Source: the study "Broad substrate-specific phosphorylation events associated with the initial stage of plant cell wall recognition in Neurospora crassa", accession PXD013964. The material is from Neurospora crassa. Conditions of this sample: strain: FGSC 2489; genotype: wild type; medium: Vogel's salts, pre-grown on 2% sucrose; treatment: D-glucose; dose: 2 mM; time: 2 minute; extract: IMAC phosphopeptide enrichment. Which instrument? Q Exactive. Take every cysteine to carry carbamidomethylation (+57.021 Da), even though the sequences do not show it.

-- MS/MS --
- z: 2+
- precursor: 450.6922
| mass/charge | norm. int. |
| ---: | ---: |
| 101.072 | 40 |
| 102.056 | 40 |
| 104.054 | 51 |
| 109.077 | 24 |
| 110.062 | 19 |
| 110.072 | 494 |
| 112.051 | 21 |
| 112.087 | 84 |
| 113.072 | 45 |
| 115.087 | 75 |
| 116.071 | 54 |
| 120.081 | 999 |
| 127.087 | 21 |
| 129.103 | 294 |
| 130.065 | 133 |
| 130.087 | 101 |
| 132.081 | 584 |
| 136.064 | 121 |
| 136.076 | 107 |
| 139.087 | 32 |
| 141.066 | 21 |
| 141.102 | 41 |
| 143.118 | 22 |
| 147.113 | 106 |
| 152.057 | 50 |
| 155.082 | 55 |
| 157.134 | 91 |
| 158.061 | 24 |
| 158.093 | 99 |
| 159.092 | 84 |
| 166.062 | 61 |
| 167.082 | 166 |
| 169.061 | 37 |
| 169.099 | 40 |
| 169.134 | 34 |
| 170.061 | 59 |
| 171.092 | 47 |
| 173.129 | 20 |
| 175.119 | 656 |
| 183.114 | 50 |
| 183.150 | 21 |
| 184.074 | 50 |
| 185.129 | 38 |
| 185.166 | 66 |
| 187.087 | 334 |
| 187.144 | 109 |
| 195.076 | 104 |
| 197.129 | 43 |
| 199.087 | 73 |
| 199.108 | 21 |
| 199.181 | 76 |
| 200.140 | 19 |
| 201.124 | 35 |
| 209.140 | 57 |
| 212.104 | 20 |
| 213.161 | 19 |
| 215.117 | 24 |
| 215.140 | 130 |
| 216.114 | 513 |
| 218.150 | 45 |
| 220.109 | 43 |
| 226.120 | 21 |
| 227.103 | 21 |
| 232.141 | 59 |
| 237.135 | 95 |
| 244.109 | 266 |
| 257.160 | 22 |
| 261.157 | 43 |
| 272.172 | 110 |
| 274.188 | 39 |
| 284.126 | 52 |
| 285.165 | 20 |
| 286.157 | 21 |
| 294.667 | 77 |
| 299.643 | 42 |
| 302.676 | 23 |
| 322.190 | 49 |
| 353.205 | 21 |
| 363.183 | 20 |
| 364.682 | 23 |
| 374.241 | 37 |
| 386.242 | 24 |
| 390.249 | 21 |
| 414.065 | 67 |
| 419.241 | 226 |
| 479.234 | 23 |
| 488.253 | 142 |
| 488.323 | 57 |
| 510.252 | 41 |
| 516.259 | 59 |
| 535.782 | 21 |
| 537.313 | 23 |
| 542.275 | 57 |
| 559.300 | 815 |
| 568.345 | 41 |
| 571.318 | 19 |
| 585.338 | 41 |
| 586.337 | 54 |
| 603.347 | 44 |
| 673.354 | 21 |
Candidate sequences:
  GWAS[Phospho]PFR, probability 99%
Modifications: phosphorylation on S4; Calculated mass: 899.3691 Da; Backbone bonds with an ion: 4 of 6; Precursor neutral mass: 899.370 Da; Stretches of unproven order: G1-W2, A3-S4
Peak annotations: 112.087 (R-NH3 immonium) | 120.081 (F immonium) | 158.093 (y_1-NH3) | 159.092 (W immonium) | 175.119 (y_1) | 216.114 (a_2) | 244.109 (b_2) | 322.190 (y_2) | 419.241 (y_3) | 488.253 (y_4-H3PO4) | 559.300 (y_5-H3PO4)